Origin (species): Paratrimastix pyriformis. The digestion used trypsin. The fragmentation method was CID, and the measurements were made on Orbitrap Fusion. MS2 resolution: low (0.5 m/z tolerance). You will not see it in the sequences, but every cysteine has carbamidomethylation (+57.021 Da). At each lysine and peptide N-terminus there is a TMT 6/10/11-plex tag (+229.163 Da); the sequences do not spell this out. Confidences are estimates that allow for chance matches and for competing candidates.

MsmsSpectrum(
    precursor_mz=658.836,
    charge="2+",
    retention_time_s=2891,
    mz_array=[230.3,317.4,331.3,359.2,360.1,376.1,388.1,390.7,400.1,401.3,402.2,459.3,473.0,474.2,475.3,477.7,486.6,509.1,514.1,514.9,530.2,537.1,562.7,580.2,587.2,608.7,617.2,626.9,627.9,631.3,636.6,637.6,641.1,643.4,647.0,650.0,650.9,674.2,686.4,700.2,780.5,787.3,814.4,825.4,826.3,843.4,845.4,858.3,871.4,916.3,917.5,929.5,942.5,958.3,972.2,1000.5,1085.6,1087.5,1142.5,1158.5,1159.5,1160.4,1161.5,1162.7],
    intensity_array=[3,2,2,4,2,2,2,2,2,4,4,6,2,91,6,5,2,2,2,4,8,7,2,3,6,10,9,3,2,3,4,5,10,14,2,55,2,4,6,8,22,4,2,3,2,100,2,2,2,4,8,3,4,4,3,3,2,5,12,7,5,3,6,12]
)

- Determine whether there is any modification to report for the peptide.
  No.

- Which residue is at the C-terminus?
  Arginine, symbol R.

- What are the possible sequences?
  EDPEGNTLGR 99%

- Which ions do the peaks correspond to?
  843.4 → y8+
474.2 → b2+
650.0 → parent-H2O++
1142.5 → b9+
617.2 → y6+
700.2 → b4+
475.3 → b2+ isotope
359.2 → b1+
958.3 → y9+
825.4 → y8-H2O+
331.3 → a1+
1085.6 → b8+
871.4 → b6+

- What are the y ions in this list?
  y6, y8 and y9.

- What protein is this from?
  Endoplasmin (PAPYR_2601, A0ABQ8UPP2), residues 184 to 193.